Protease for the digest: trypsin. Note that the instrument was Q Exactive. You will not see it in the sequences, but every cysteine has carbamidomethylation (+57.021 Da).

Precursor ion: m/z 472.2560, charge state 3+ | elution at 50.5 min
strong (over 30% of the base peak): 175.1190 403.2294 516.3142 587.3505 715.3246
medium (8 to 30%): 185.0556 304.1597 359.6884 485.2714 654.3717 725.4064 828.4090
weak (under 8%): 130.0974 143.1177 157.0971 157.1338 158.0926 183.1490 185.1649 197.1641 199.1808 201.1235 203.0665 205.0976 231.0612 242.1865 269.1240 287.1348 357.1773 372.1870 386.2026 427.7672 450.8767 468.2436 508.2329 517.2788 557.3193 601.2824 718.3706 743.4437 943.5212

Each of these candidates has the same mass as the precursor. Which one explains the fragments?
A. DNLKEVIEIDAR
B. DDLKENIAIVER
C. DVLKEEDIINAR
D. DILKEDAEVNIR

B fits best.

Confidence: very strong, 99%
Fragment assignments: y1-NH3 158.0926 | y1 175.1190 | a2 203.0665 | b2 231.0612 | LK internal 242.1865 | y2-NH3 287.1348 | y2 304.1597 | ENI internal 357.1773 | KEN internal 372.1870 | y3-NH3 386.2026 | y3 403.2294 | LKEN internal 485.2714 | y4 516.3142 | y5 587.3505 | b5 601.2824 | b6 715.3246 | b7 828.4090 | y8 943.5212